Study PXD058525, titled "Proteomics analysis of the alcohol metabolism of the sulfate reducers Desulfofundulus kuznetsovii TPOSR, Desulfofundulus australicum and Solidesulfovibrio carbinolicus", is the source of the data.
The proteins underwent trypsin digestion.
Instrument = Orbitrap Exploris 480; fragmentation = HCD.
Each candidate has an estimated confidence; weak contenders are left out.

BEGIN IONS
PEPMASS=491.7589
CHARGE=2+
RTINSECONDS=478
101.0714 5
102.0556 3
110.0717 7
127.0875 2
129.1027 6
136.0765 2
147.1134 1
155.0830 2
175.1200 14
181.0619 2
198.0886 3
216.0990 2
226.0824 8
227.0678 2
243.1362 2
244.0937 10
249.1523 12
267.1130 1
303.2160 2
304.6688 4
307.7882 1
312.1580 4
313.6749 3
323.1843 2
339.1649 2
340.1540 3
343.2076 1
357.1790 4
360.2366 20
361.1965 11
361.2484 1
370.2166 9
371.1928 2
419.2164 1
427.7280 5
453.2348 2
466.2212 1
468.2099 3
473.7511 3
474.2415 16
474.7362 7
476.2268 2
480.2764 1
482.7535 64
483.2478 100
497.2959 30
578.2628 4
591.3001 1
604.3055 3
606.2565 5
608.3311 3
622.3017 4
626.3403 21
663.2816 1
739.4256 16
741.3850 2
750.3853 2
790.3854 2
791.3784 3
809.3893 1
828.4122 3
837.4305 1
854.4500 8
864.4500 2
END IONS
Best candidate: QDIEHGKR
Probability correct: 99%
Other candidates: -
Mods: none; Theoretical neutral mass: 981.4992 Da; Intensity explained: 80%; Protein: [FeFe] hydrogenase H-cluster radical SAM maturase HydG (C3Y92_05405, A0A4P6HZ97); Position in protein: 467-474; Precursor neutral mass: 981.503 Da; Termini: one end was not made by the enzyme
Labelled peaks: a1 at 101.07, imm(E) at 102.06, imm(H) at 110.07, y1 at 175.12, a2 at 216.10, b2-18 at 226.08, b2-17 at 227.07, internal IE at 243.14, b2 at 244.09, y4(2+) at 249.15, y2 at 303.22, y5-18(2+) at 304.67, y5(2+) at 313.67, internal HGK at 323.18, b3-18 at 339.16, b3-17 at 340.15, y3-17 at 343.21, b3 at 357.18, y3 at 360.24, y6(2+) at 370.22, y7-17(2+) at 419.22, y7(2+) at 427.73, b4-18 at 468.21, precursor-18(2+) at 482.75, precursor-17(2+) at 483.25, y4 at 497.30, b5-17 at 606.26, y5-18 at 608.33, y5 at 626.34, b6-17 at 663.28, y6 at 739.43, b7-18 at 790.39, b7-17 at 791.38, y7-17 at 837.43, y7 at 854.45